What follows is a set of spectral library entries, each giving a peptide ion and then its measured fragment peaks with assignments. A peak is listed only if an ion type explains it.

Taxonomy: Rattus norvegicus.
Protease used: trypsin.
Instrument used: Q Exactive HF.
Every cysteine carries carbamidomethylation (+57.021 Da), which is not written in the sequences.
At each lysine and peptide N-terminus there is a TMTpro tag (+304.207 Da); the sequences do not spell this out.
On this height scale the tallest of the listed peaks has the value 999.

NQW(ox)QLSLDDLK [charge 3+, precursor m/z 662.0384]
[
'159.092': 25 = imm. W
'173.128': 207 = int. LS-CO
'183.113': 27 = int. LS-H2O
'201.123': 166 = int. LS
'214.155': 24 = int. QL-CO
'229.118': 37 = int. LD
'242.150': 31 = int. QL
'305.214': 143 = cleaved tag
'316.150': 46 = int. SLD
'331.140': 47 = int. QW(ox)
'344.145': 70 = int. LDD
'419.257': 438 = b1
'431.177': 48 = int. SLDD
'451.320': 949 = y1
'519.321': 122 = a2
'530.286': 56 = b2-NH3
'547.316': 999 = b2
'564.404': 425 = y2
'679.431': 414 = y3
'721.395': 46 = a3
'731.380': 60 = b3-H2O
'732.362': 131 = b3-NH3
'749.390': 753 = b3
'776.447': 77 = y4-H2O
'794.458': 709 = y4
'849.452': 109 = a4
'859.437': 42 = b4-H2O
'860.422': 92 = b4-NH3
'877.448': 849 = b4
'907.542': 203 = y5
'962.537': 45 = a5
'972.522': 42 = b5-H2O
'976.564': 46 = y6-H2O
'990.532': 223 = b5
'994.574': 278 = y6
'1059.554': 162 = b6-H2O
'1077.564': 71 = b6
'1089.646': 33 = y7-H2O
'1107.658': 138 = y7
]
P(correct): 90%

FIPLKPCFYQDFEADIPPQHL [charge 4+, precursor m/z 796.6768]
[
'110.071': 56 = imm. H
'120.081': 142 = imm. F
'136.076': 65 = imm. Y
'226.119': 12 = int. PQ
'230.096': 22 = int. PC-CO
'244.093': 18 = int. QD
'258.091': 72 = int. PC
'269.161': 76 = y2
'277.118': 17 = int. FE
'305.215': 73 = cleaved tag
'323.171': 34 = int. PPQ
'363.179': 13 = int. PQH
'379.209': 16 = y3-H2O
'380.192': 25 = y3-NH3
'405.159': 64 = int. PCF
'407.156': 17 = int. YQD
'424.288': 19 = a1
'452.283': 129 = b1
'460.230': 49 = int. PPQH
'494.272': 83 = y4
'537.372': 17 = a2
'565.367': 221 = b2
'568.223': 26 = int. PCFY
'591.325': 638 = y5
'643.447': 64 = int. PLK
'696.282': 32 = int. PCFYQ
'704.410': 43 = y6
'756.531': 19 = int. IPLK
'775.504': 38 = b4
'811.307': 95 = int. PCFYQD
'819.434': 21 = y7
'890.473': 54 = y8
'1019.518': 18 = y9
'1166.586': 13 = y10
'1179.811': 83 = a5
'1207.806': 999 = b5
'1281.614': 14 = y11
'1436.892': 21 = a7
'1464.889': 94 = b7
'1611.959': 105 = b8
'1747.025': 38 = a9
'1775.021': 76 = b9
'1903.082': 50 = b10
'2018.108': 140 = b11
'2165.177': 18 = b12
'2294.221': 13 = b13
'2480.283': 52 = b15
]
P(correct): 99%

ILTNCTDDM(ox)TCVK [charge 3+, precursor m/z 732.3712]
[
'244.075': 22 = int. CT-H2O
'249.090': 25 = int. M(ox)T
'262.086': 40 = int. CT
'263.070': 42 = int. DM(ox)
'305.215': 145 = cleaved tag
'332.109': 53 = int. TDD
'378.097': 29 = int. DDM(ox)
'390.304': 89 = a1
'418.299': 383 = b1
'451.320': 999 = y1
'492.140': 49 = int. CTDD
'531.383': 409 = b2
'550.389': 507 = y2
'614.420': 94 = b3-H2O
'632.430': 316 = b3
'710.419': 472 = y3
'718.479': 39 = a4
'728.462': 92 = b4-H2O
'746.473': 430 = b4
'793.456': 22 = y4-H2O
'811.467': 280 = y4
'878.508': 76 = a5
'894.504': 38 = y5-CH4SO
'906.503': 238 = b5
'940.492': 25 = y5-H2O
'979.558': 25 = a6
'989.537': 28 = b6-H2O
'1007.551': 63 = b6
'1009.536': 43 = y6-CH4SO
'1105.549': 41 = b7-NH3
'1122.579': 171 = b7
'1124.560': 42 = y7-CH4SO
'1188.552': 22 = y7
'1237.606': 195 = b8
'1320.639': 24 = b9-CH4SO
]
P(correct): 99%

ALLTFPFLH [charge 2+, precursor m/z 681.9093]
[
'110.071': 412 = imm. H
'120.081': 451 = imm. F
'156.077': 999 = y1
'197.129': 19 = int. LT-H2O
'215.139': 21 = int. LT
'217.134': 111 = int. FP-CO
'245.129': 132 = int. FP
'251.150': 63 = y2-H2O
'269.161': 235 = y2
'305.215': 78 = cleaved tag
'348.257': 123 = a1
'358.213': 49 = int. PFL
'376.252': 196 = b1
'392.197': 20 = int. FPF
'416.230': 24 = y3
'461.341': 28 = a2
'489.336': 295 = b2
'495.271': 16 = y4-H2O
'513.282': 175 = y4
'574.425': 35 = a3
'602.420': 357 = b3
'675.473': 42 = a4
'685.457': 480 = b4-H2O
'703.468': 643 = b4
'822.541': 59 = a5
'832.526': 138 = b5-H2O
'850.536': 230 = b5
'947.590': 20 = b6
'948.594': 24 = b6 13C
]
P(correct): 99%

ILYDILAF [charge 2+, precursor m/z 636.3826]
[
'120.081': 50 = imm. F
'136.076': 45 = imm. Y
'157.133': 21 = int. LA-CO
'166.086': 97 = y1
'185.128': 19 = int. LA
'237.123': 44 = y2
'279.098': 46 = int. YD
'305.215': 17 = cleaved tag
'390.304': 25 = a1
'392.182': 27 = int. LYD
'418.298': 126 = b1
'531.383': 151 = b2
'694.446': 52 = b3
'809.472': 999 = b4
'894.561': 20 = a5
'895.565': 21 = a5 13C
'922.557': 105 = b5
'1035.641': 13 = b6
]
P(correct): 99%

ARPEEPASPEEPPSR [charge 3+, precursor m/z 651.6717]
[
'175.119': 60 = y1
'266.680': 16 = b2^2
'342.178': 20 = y3-NH3
'356.145': 25 = int. PEE
'359.204': 12 = y3
'371.214': 11 = b4-NH3^2
'379.728': 25 = b4^2
'438.248': 14 = y4-H2O
'439.230': 59 = y4-NH3
'456.257': 309 = y4
'515.326': 32 = b2-NH3
'562.804': 18 = b8-H2O^2
'585.299': 47 = y5
'714.342': 19 = y6
'741.422': 17 = b4-NH3
'811.395': 104 = y7
'859.496': 66 = a5
'870.464': 38 = b5-NH3
'887.490': 79 = b5
'969.465': 23 = y9
'984.544': 15 = b6
'1027.585': 21 = a7
'1055.582': 36 = b7
'1066.517': 157 = y10
'1114.616': 37 = a8
'1124.595': 12 = b8-H2O
'1142.612': 92 = b8
'1195.559': 35 = y11
'1340.714': 26 = a10
'1368.708': 119 = b10
'1421.656': 61 = y13
'1469.755': 51 = a11
'1497.751': 219 = b11
'1594.805': 10 = b12
'1953.000': 999 = p
]
P(correct): 99%